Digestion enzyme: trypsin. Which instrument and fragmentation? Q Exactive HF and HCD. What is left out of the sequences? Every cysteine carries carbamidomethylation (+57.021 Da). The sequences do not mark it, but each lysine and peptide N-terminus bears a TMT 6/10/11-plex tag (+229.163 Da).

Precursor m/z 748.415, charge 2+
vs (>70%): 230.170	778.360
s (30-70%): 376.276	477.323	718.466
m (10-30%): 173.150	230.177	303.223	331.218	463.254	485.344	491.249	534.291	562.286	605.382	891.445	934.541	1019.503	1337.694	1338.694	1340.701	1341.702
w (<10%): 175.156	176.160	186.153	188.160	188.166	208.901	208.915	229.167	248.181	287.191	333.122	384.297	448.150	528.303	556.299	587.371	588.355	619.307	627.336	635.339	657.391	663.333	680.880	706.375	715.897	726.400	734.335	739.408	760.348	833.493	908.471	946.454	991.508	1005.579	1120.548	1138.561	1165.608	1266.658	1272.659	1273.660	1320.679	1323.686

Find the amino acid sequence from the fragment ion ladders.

The precursor has m/z 748.415 and charge 2+, which gives a neutral mass of 1494.815 Da.

y series, reading in from the C-terminus, initial value water plus a proton (19.018):
y1 376.276: +357.258 = K(+229.16)
y2 477.323: +101.047 = T
y3 605.382: +128.059 = Q
y4 718.466: +113.084 = L/I
y5 833.493: +115.027 = D
y6 934.541: +101.048 = T
y7 1005.579: +71.038 = A
y8 1165.608: +160.029 = C(+57.02)
From the last y ion to the whole peptide (MH+): 330.21 = T with the terminal +229.16

The b series is read from the N-terminus and starts from a proton (1.007):
b1 331.218: +330.211 = T with the terminal +229.16
b2 491.249: +160.031 = C(+57.02)
b3 562.286: +71.037 = A
b4 663.333: +101.047 = T
b5 778.360: +115.027 = D
b6 891.445: +113.085 = L/I
b7 1019.503: +128.058 = Q
b8 1120.548: +101.045 = T
Step from the final b ion to the whole peptide (MH+ - H2O): 357.26 = K(+229.16)

The matching peptide is TCATDLQTK; 1494.812 Da is its calculated mass. The ladders do not distinguish L from I.

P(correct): 99%
Labelled peaks: 230.170 is cleaved tag, 778.360 is b5, 477.323 is y2, 718.466 is y4, 376.276 is y1, 491.249 is b2, 1019.503 is b7, 331.218 is b1, 891.445 is b6, 303.223 is a1, 605.382 is y3, 562.286 is b3, 463.254 is a2, 534.291 is a3, 934.541 is y6, 663.333 is b4, 833.493 is y5, 1005.579 is y7, 1165.608 is y8, 635.339 is a4, 588.355 is y3-NH3, 760.348 is b5-H2O, 991.508 is a7, 739.408 is prec-H2O^2, 1120.548 is b8, 448.150 is internal CATD, 587.371 is y3-H2O, 333.122 is internal CAT